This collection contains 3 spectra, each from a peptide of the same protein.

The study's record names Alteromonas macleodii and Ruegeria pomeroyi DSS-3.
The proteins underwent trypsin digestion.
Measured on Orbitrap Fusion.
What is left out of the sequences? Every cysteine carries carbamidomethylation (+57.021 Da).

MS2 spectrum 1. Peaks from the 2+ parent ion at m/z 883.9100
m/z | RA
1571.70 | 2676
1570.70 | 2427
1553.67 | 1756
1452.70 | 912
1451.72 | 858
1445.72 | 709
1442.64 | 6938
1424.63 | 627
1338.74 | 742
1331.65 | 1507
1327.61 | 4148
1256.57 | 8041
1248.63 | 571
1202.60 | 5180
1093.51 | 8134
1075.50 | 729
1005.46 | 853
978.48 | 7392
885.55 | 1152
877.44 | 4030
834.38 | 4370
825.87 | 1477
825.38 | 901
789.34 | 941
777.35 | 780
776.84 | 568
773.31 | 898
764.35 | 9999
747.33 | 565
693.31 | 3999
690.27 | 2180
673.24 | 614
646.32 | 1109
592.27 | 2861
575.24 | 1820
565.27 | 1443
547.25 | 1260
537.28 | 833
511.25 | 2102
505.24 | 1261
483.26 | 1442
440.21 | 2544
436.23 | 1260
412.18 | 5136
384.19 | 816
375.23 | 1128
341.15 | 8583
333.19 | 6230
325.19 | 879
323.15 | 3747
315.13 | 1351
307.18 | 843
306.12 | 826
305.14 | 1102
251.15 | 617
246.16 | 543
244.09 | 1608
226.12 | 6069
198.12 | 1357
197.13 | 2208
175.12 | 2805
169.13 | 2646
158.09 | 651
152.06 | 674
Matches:
1) VPQDAYDTIATSGDSAR, near certain, 99%
Peak labels:
ion	m/z
y1	175.12
y2	246.16
y3	333.19
y5	505.24
y6	592.27
y7	693.31
y8	764.35
y9	877.44
y10	978.48
y11	1093.51
y12	1256.57
y13	1327.61
y14	1442.64
y15	1570.70
y16²⁺	834.38
b2	197.13
b3	325.19
b4	440.21
b5	511.25
b7	789.34
y1-NH3	158.09
y6-NH3	575.24
y8-NH3	747.33
y11-H2O	1075.50
y14-H2O	1424.63
y15-NH3	1553.67
y15-H2O²⁺	776.84
y16-H2O²⁺	825.38
y16-NH3²⁺	825.87
b3-H2O	307.18
a2	169.13
a5	483.26
internal-PQ-CO	198.12
internal-PQ	226.12
internal-QD	244.09
internal-QDA	315.13
internal-PQD	341.15
internal-PQDA	412.18
internal-PQDAYD	690.27
y15-H2O²⁺ M+1	777.35
y15 M+1	1571.70

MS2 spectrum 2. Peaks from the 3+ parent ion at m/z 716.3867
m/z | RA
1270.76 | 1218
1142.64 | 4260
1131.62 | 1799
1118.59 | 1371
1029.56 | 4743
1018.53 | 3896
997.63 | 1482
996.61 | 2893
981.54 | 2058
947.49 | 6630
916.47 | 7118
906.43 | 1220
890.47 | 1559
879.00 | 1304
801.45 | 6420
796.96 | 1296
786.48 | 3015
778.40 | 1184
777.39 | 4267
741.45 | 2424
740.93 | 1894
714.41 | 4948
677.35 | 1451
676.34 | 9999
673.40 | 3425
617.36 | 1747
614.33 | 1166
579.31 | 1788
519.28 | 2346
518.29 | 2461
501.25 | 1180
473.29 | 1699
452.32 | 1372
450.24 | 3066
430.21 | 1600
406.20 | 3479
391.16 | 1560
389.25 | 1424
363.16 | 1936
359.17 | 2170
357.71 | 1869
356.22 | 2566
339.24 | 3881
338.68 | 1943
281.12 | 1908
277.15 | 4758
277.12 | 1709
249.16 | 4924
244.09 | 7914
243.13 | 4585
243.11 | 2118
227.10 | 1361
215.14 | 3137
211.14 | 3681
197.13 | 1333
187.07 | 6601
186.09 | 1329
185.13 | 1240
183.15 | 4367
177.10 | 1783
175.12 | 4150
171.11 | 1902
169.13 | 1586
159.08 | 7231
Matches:
1) DAGFFEPLKLLDSPVEITR, near certain, 99%
Peak labels:
ion	m/z
y1	175.12
y3	389.25
y4	518.29
y5	617.36
y6	714.41
y6²⁺	357.71
y7	801.45
y8	916.47
y9	1029.56
y10	1142.64
y13²⁺	740.93
y15²⁺	879.00
b2	187.07
b3	244.09
b4	391.16
b10	1118.59
a2	159.08
a4	363.16
internal-PLK	339.24
internal-PLKL	452.32
Probable second peptide in the scan: LYELPFNAALAGLTPEGFAR, charge 3, m/z 717.38; its peaks: b2 277.15, b3 406.20, y4 450.24, b4 519.28, y6 676.34, y7 777.39, y8 890.47, y9 947.49, y10 1018.53, y11 1131.62

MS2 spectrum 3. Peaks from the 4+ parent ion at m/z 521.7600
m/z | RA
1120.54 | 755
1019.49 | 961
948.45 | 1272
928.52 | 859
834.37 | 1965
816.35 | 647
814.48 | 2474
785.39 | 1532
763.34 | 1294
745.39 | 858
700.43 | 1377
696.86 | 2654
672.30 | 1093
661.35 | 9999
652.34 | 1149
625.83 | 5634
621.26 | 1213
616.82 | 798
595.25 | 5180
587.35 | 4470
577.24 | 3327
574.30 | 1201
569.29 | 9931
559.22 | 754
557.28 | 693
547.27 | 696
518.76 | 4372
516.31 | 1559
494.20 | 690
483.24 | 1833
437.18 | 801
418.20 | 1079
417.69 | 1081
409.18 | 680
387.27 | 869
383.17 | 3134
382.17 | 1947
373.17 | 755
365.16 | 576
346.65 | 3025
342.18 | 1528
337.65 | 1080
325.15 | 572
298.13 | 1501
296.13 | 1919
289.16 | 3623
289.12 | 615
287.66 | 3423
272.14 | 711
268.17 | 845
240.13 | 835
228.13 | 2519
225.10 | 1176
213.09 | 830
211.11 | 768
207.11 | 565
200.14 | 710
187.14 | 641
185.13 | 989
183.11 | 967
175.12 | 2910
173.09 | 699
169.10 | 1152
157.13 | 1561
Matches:
1) TGHSPDPAALTAYLDRENR, near certain, 99%
Peak labels:
ion	m/z
y1	175.12
y2	289.16
y3	418.20
y4	574.30
y4²⁺	287.66
y7²⁺	483.24
y8²⁺	518.76
y9²⁺	569.29
y10²⁺	625.83
y11²⁺	661.35
y12²⁺	696.86
y13²⁺	745.39
b3	296.13
b4	383.17
b6	595.25
b6²⁺	298.13
b7²⁺	346.65
b8	763.34
b8²⁺	382.17
b9	834.37
b9²⁺	417.69
y2-NH3	272.14
y4-NH3	557.28
y5-NH3	672.30
y6-NH3	785.39
y7-NH3	948.45
y8-NH3	1019.49
y9-NH3	1120.54
y10-H2O²⁺	616.82
y11-H2O²⁺	652.34
b4-H2O	365.16
b6-H2O	577.24
b6-H2O²⁺	289.12
b7-H2O²⁺	337.65
b8-H2O²⁺	373.17
internal-AL-CO	157.13
internal-PA	169.10
internal-TA	173.09
internal-AL	185.13
internal-PD	213.09
internal-HS	225.10
internal-PAA	240.13
internal-HSPD	437.18

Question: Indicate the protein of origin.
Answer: HAD-superfamily subfamily IIA hydrolase, TIGR01459 (SPO3151, Q5LNQ2, Ruegeria pomeroyi).

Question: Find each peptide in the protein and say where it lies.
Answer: VPQDAYDTIATSGDSAR (72-88), DAGFFEPLKLLDSPVEITR (109-127), TGHSPDPAALTAYLDRENR (263-281).

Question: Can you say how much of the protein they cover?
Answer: The peptides cover 55 of the 291 residues, i.e. 19%.